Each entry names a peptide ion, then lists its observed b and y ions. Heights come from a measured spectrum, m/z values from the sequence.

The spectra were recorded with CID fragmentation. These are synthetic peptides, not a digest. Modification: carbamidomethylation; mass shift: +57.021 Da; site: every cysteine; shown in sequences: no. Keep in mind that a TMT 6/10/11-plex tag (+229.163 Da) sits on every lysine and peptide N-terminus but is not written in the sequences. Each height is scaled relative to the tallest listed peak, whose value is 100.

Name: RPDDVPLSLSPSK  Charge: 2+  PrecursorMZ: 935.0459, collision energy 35
{376.28, 7} = y(1)
{386.27, 14} = b(1)
{463.31, 2} = y(2)
{483.32, 2} = b(2)
{560.36, 37} = y(3)
{598.35, 51} = b(3)
{647.39, 24} = y(4)
{713.38, 100} = b(4)
{760.48, 6} = y(5)
{812.45, 16} = b(5)
{847.51, 16} = y(6)
{909.50, 1} = b(6)
{960.59, 2} = y(7)
{1022.58, 5} = b(7)
{1057.65, 38} = y(8)
{1109.62, 3} = b(8)
{1156.71, 86} = y(9)
{1222.70, 8} = b(9)
{1271.74, 35} = y(10)
{1309.73, 11} = b(10)
{1483.82, 12} = y(12)
{1493.82, 2} = b(12)

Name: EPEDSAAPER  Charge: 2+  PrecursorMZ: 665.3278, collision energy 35
{359.21, 32} = b(1)
{401.21, 5} = y(3)
{472.25, 3} = y(4)
{486.23, 1} = y(9)++
{543.29, 2} = y(5)
{585.31, 9} = b(3)
{630.32, 100} = y(6)
{700.34, 83} = b(4)
{745.35, 15} = y(7)
{787.37, 2} = b(5)
{858.40, 4} = b(6)
{874.39, 1} = y(8)
{929.44, 16} = b(7)
{971.44, 36} = y(9)
{1155.54, 7} = b(9)

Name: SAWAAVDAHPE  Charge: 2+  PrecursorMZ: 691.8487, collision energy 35
{245.11, 31} = y(2)
{317.20, 2} = b(1)
{382.17, 4} = y(3)
{388.24, 3} = b(2)
{453.21, 23} = y(4)
{568.24, 5} = y(5)
{569.80, 100} = b(9)++
{574.32, 6} = b(3)
{618.32, 8} = b(10)++
{645.36, 15} = b(4)
{667.30, 2} = y(6)
{716.39, 21} = b(5)
{738.34, 1} = y(7)
{809.38, 3} = y(8)
{815.46, 17} = b(6)
{930.49, 89} = b(7)
{995.46, 2} = y(9)
{1001.53, 99} = b(8)
{1066.50, 2} = y(10)
{1138.58, 33} = b(9)

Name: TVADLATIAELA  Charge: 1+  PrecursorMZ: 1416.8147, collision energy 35
{430.29, 3} = b(2)
{501.32, 3} = b(3)
{616.35, 42} = b(4)
{617.35, 2} = y(6)
{729.43, 25} = b(5)
{800.47, 39} = b(6)
{801.47, 3} = y(8)
{901.52, 38} = b(7)
{1014.60, 36} = b(8)
{1085.64, 52} = b(9)
{1086.60, 4} = y(11)
{1214.68, 100} = b(10)
{1327.77, 72} = b(11)

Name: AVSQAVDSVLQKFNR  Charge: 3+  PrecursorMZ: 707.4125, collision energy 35
{289.16, 1} = y(2)
{301.21, 8} = b(1)
{397.25, 2} = y(4)++
{400.28, 10} = b(2)
{436.23, 4} = y(3)
{461.28, 2} = y(5)++
{487.31, 4} = b(3)
{517.82, 6} = y(6)++
{567.35, 3} = y(7)++
{610.87, 100} = y(8)++
{615.37, 11} = b(4)
{668.38, 7} = y(9)++
{686.40, 21} = b(5)
{717.92, 3} = y(10)++
{753.44, 4} = y(11)++
{785.47, 9} = b(6)
{793.49, 5} = y(4)
{817.46, 3} = y(12)++
{843.00, 15} = b(12)++
{860.98, 11} = y(13)++
{900.50, 54} = b(7)
{910.52, 21} = y(14)++
{916.54, 7} = b(13)++
{921.55, 7} = y(5)
{973.56, 34} = b(14)++
{987.53, 5} = b(8)
{1034.63, 8} = y(6)
{1086.60, 3} = b(9)
{1133.70, 1} = y(7)
{1199.68, 2} = b(10)
{1220.73, 5} = y(8)
{1335.76, 3} = y(9)
{1434.83, 1} = y(10)

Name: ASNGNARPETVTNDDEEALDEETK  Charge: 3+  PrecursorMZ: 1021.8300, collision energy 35
{301.21, 3} = b(1)
{376.28, 8} = y(1)
{425.72, 1} = y(5)++
{450.75, 10} = b(7)++
{477.32, 16} = y(2)
{499.27, 2} = b(8)++
{502.28, 3} = b(3)
{559.30, 2} = b(4)
{563.79, 9} = b(9)++
{606.37, 12} = y(3)
{614.32, 5} = b(10)++
{646.82, 2} = y(9)++
{663.85, 6} = b(11)++
{673.35, 6} = b(5)
{714.38, 5} = b(12)++
{735.41, 51} = y(4)
{744.38, 5} = b(6)
{761.85, 2} = y(11)++
{771.40, 6} = b(13)++
{828.91, 65} = b(14)++
{850.44, 27} = y(5)
{869.40, 2} = y(13)++
{886.42, 100} = b(15)++
{900.48, 7} = b(7)
{918.93, 4} = y(14)++
{950.95, 24} = b(16)++
{963.52, 17} = y(6)
{969.45, 7} = y(15)++
{997.54, 7} = b(8)
{1034.56, 16} = y(7)
{1050.99, 29} = b(18)++
{1082.50, 1} = y(17)++
{1107.53, 17} = b(19)++
{1126.58, 4} = b(9)
{1160.55, 2} = y(18)++
{1163.60, 12} = y(8)
{1165.04, 95} = b(20)++
{1196.07, 4} = y(19)++
{1227.63, 2} = b(10)
{1229.56, 8} = b(21)++
{1253.09, 1} = y(20)++
{1281.60, 3} = y(21)++
{1292.64, 39} = y(9)
{1294.08, 21} = b(22)++
{1326.70, 5} = b(11)
{1338.63, 3} = y(22)++
{1344.61, 6} = b(23)++
{1382.14, 12} = y(23)++
{1407.67, 30} = y(10)
{1427.74, 3} = b(12)
{1522.70, 2} = y(11)
{1636.74, 2} = y(12)
{1656.81, 2} = b(14)
{1737.79, 4} = y(13)
{1771.84, 3} = b(15)
{1836.85, 1} = y(14)
{1900.88, 1} = b(16)
{1937.90, 3} = y(15)

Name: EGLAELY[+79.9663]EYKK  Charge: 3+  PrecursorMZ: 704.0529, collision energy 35
{359.21, 34} = b(1)
{367.27, 16} = y(2)++
{376.28, 85} = y(1)
{416.23, 25} = b(2)
{448.80, 63} = y(3)++
{513.32, 13} = y(4)++
{529.32, 44} = b(3)
{600.36, 50} = b(4)
{634.84, 18} = y(5)++
{691.38, 59} = y(6)++
{729.40, 54} = b(5)
{733.53, 15} = y(2)
{755.90, 3} = y(7)++
{791.42, 76} = y(8)++
{842.48, 28} = b(6)
{847.96, 9} = y(9)++
{867.94, 94} = b(10)++
{876.47, 100} = y(10)++
{896.60, 10} = y(3)
{1025.64, 7} = y(4)
{1085.51, 8} = b(7)
{1214.55, 17} = b(8)
{1268.67, 2} = y(5)
{1377.62, 9} = b(9)
{1381.75, 3} = y(6)
{1581.83, 1} = y(8)

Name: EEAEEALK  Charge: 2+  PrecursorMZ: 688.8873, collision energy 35
{359.21, 44} = b(1)
{376.28, 73} = y(1)
{409.74, 2} = y(5)++
{488.26, 84} = b(2)
{489.36, 65} = y(2)
{509.78, 12} = y(7)++
{559.29, 51} = b(3)
{560.40, 98} = y(3)
{817.38, 91} = b(5)
{818.48, 60} = y(5)
{888.41, 71} = b(6)
{889.52, 100} = y(6)
{1001.50, 48} = b(7)
{1018.56, 45} = y(7)

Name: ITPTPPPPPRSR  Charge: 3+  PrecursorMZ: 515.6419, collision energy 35
{306.68, 2} = y(5)++
{343.25, 4} = b(1)
{355.21, 15} = y(6)++
{403.74, 22} = y(7)++
{444.30, 11} = b(2)
{452.26, 100} = y(8)++
{502.79, 2} = y(9)++
{551.31, 2} = y(10)++
{601.84, 6} = y(11)++
{612.36, 15} = y(5)
{642.40, 67} = b(4)
{685.90, 4} = b(11)++
{709.41, 28} = y(6)
{806.46, 17} = y(7)

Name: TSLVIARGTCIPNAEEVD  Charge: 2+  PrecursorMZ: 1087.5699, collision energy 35
{418.25, 2} = b(2)
{491.20, 1} = y(4)
{531.33, 6} = b(3)
{564.85, 2} = b(9)++
{630.40, 9} = b(4)
{644.87, 4} = b(10)++
{701.41, 10} = b(11)++
{716.33, 2} = y(13)++
{743.49, 8} = b(5)
{749.93, 8} = b(12)++
{772.87, 1} = y(14)++
{773.33, 15} = y(7)
{806.96, 12} = b(13)++
{814.52, 7} = b(6)
{842.47, 15} = b(14)++
{878.95, 2} = y(16)++
{886.42, 4} = y(8)
{907.00, 39} = b(15)++
{922.46, 4} = y(17)++
{970.62, 12} = b(7)
{971.52, 100} = b(16)++
{1021.05, 56} = b(17)++
{1027.65, 5} = b(8)
{1046.45, 4} = y(9)
{1128.69, 4} = b(9)
{1204.52, 2} = y(11)
{1288.72, 6} = b(10)
{1360.62, 5} = y(12)
{1401.81, 41} = b(11)
{1431.65, 7} = y(13)
{1498.86, 1} = b(12)
{1544.74, 7} = y(14)
{1612.90, 2} = b(13)
{1643.81, 4} = y(15)
{1683.94, 1} = b(14)
{1756.89, 1} = y(16)
{1812.98, 2} = b(15)
{1843.92, 2} = y(17)

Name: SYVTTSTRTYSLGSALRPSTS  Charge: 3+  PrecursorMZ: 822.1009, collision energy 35
{317.20, 14} = b(1)
{330.69, 2} = y(6)++
{391.18, 12} = y(4)
{480.27, 25} = b(2)
{494.77, 8} = y(10)++
{538.29, 4} = y(11)++
{547.28, 12} = y(5)
{563.31, 29} = b(8)++
{579.33, 39} = b(3)
{613.83, 10} = b(9)++
{660.37, 20} = y(6)
{670.35, 14} = y(13)++
{680.38, 39} = b(4)
{695.36, 25} = b(10)++
{731.40, 43} = y(7)
{738.88, 33} = b(11)++
{748.40, 33} = y(14)++
{781.43, 100} = b(5)
{795.42, 57} = b(12)++
{798.92, 39} = y(15)++
{823.93, 2} = b(13)++
{842.44, 10} = y(16)++
{867.45, 43} = b(14)++
{868.46, 18} = b(6)
{875.46, 78} = y(9)
{892.96, 18} = y(17)++
{902.97, 82} = b(15)++
{943.48, 59} = y(18)++
{959.51, 39} = b(16)++
{969.51, 12} = b(7)
{988.54, 47} = y(10)
{993.02, 49} = y(19)++
{1037.56, 22} = b(17)++
{1074.55, 76} = y(20)++
{1075.57, 57} = y(11)
{1086.09, 6} = b(18)++
{1125.61, 8} = b(8)
{1129.60, 8} = b(19)++
{1180.13, 2} = b(20)++
{1226.66, 4} = b(9)
{1238.64, 18} = y(12)
{1339.69, 25} = y(13)
{1476.75, 2} = b(11)

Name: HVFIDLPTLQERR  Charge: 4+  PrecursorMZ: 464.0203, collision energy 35
{166.11, 4} = y(2)++
{175.12, 2} = y(1)
{230.63, 3} = y(3)++
{233.65, 8} = b(2)++
{234.47, 2} = y(5)+++
{300.51, 5} = y(7)+++
{307.19, 24} = b(3)++
{331.22, 5} = y(2)
{363.73, 8} = b(4)++
{367.23, 43} = b(1)
{376.54, 2} = y(9)+++
{401.73, 2} = y(6)++
{414.24, 5} = y(10)+++
{421.24, 48} = b(5)++
{450.26, 64} = y(7)++
{466.30, 14} = b(2)
{477.78, 4} = b(6)++
{496.28, 4} = y(12)+++
{506.80, 34} = y(8)++
{564.31, 68} = y(9)++
{613.37, 23} = b(3)
{620.85, 100} = y(10)++
{694.39, 32} = y(11)++
{726.45, 2} = b(4)
{761.93, 5} = b(11)++
{841.48, 4} = b(5)
{954.56, 2} = b(6)